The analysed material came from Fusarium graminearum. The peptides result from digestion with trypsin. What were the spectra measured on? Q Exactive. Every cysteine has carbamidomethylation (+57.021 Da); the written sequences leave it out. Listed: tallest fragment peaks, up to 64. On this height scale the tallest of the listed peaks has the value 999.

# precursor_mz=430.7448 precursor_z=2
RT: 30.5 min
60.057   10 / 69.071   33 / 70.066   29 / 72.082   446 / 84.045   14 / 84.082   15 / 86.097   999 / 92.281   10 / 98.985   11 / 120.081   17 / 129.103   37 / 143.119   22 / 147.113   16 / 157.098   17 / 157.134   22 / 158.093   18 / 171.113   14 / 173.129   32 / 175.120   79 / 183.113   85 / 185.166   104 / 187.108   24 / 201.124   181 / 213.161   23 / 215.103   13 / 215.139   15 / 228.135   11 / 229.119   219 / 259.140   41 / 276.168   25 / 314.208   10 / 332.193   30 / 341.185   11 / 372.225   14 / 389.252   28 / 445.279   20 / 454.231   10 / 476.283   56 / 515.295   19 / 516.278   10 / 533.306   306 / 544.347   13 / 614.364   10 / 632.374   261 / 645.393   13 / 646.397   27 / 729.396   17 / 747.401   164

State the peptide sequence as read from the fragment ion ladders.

The precursor ion (m/z 430.7448, charge 2+) has a neutral mass of 859.475 Da.

y series, read from the C-terminus, starting from water plus a proton (19.018):
y1 175.120: +156.102 = R
y2 276.168: +101.048 = T
y3 389.252: +113.084 = L/I
y4 476.283: +87.031 = S
y5 533.306: +57.023 = G
y6 632.374: +99.068 = V
y7 747.401: +115.027 = D
Taking the last y ion from MH+ leaves 113.08 = L/I

The matching sequence is IDVGSITR, which has a calculated mass of 859.476 Da. These steps cannot tell L from I.

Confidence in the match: 99%
Identified fragments: 72.082 [imm V]; 86.097 [imm L/I]; 129.103 [int. VG-CO]; 157.098 [int. VG]; 158.093 [y1-NH3+]; 175.120 [y1+]; 187.108 [int. DV-CO]; 201.124 [a2+]; 215.103 [int. DV]; 215.139 [int. IT]; 229.119 [b2+]; 259.140 [y2-NH3+]; 276.168 [y2+]; 372.225 [y3-NH3+]; 389.252 [y3+]; 454.231 [b5-H2O+]; 476.283 [y4+]; 515.295 [y5-H2O+]; 516.278 [y5-NH3+]; 533.306 [y5+]; 614.364 [y6-H2O+]; 632.374 [y6+]; 729.396 [y7-H2O+]; 747.401 [y7+]
Further peaks fit a co-eluting peptide: VLTVINAK [z=2] - 147.113 [y1+]; 213.161 [b2+]; 314.208 [b3+]; 332.193 [y3+]; 445.279 [y4+]; 544.347 [y5+]; 645.393 [y6+]